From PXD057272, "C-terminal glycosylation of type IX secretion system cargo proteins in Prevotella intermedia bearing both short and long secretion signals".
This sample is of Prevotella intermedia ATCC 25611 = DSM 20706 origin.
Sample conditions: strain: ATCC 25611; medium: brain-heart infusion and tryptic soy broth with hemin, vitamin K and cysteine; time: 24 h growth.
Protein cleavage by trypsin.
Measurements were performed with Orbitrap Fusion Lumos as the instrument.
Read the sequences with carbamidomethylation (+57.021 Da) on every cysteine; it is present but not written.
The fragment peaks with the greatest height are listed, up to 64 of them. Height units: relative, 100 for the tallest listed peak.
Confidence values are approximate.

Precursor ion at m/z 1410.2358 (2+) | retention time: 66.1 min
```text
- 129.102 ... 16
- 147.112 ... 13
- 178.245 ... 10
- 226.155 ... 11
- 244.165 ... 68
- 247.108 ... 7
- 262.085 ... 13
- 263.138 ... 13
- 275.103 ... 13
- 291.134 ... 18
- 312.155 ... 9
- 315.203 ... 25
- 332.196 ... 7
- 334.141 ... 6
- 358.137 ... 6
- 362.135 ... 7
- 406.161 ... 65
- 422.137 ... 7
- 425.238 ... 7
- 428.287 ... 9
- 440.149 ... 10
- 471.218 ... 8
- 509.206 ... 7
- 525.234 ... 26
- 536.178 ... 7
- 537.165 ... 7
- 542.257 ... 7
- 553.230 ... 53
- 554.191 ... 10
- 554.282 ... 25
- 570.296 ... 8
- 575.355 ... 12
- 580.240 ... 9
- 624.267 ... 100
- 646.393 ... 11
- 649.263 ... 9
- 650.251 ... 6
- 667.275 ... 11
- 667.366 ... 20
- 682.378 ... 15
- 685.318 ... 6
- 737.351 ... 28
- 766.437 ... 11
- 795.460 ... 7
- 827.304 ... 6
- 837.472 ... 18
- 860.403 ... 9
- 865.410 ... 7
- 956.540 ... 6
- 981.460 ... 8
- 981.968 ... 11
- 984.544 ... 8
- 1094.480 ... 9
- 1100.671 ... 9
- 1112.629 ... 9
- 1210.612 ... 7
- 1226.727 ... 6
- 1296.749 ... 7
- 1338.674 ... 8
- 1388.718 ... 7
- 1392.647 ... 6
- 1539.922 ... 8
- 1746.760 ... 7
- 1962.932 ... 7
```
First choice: [Delta:H(2)C(2)]-TYDFAIQNDWKPVDLEIVAFIAPK (confidence 0.90)
Modifications: an acetaldehyde adduct on the N-terminus; Calculated mass: 2818.4582 Da; Neutral mass: 2818.457 Da; Order taken from the database: T1-Y2, N8-D9, K11-D14, L15-E16, I17-V18
Peak labels:
y1: 147.11
y2: 244.17
y3: 315.20
y4: 428.29
y5: 575.36
y6: 646.39
y10: 1100.67
y14: 1539.92
b2: 291.13
b3: 406.16
b4: 553.23
b5: 624.27
b6: 737.35
b7: 865.41
b9: 1094.48
b14 2+: 860.40
b16 2+: 981.46
y1-H2O: 129.10
y2-H2O: 226.16
y12-H2O: 1296.75
a2: 263.14
a4: 525.23
internal-PVD: 312.16
internal-FAI: 332.20
internal-DFA: 334.14
internal-QND: 358.14
internal-PVDL: 425.24
internal-IQND: 471.22
internal-PVDLE: 554.28
internal-PVDLEI: 667.37
b16 2+ 13C: 981.97